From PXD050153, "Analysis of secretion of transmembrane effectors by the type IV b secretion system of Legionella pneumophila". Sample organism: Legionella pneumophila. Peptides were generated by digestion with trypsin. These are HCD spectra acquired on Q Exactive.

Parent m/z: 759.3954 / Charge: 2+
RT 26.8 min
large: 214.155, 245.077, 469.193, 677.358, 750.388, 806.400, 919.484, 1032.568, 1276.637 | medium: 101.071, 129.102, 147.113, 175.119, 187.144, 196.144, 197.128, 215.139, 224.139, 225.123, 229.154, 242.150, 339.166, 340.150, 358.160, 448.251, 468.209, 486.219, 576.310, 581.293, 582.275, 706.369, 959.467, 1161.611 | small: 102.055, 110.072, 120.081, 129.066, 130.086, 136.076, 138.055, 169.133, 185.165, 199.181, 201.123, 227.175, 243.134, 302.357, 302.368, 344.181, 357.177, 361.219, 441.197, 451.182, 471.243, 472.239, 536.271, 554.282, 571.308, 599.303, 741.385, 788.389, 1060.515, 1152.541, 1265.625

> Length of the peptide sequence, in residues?
Its length is 13 residues.

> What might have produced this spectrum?
QIDELIETQSSVR (99%)

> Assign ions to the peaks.
m/z 101.071: a1
m/z 102.055: imm. E
m/z 175.119: y1
m/z 199.181: internal LI-CO
m/z 214.155: a2
m/z 215.139: internal EL-CO
m/z 224.139: b2-H2O
m/z 225.123: b2-NH3
m/z 227.175: internal LI
m/z 242.150: b2
m/z 243.134: internal EL
m/z 245.077: internal DE
m/z 339.166: b3-H2O
m/z 340.150: b3-NH3
m/z 344.181: internal IET
m/z 357.177: b3
m/z 358.160: internal IDE
m/z 361.219: y3
m/z 448.251: y4
m/z 468.209: b4-H2O
m/z 469.193: b4-NH3
m/z 471.243: internal IDEL
m/z 472.239: internal IETQ
m/z 486.219: b4
m/z 571.308: a5
m/z 576.310: y5
m/z 581.293: b5-H2O
m/z 582.275: b5-NH3
m/z 599.303: b5
m/z 677.358: y6
m/z 750.388: prec-H2O(2+)
m/z 788.389: y7-H2O
m/z 806.400: y7
m/z 919.484: y8
m/z 1032.568: y9
m/z 1161.611: y10
m/z 1276.637: y11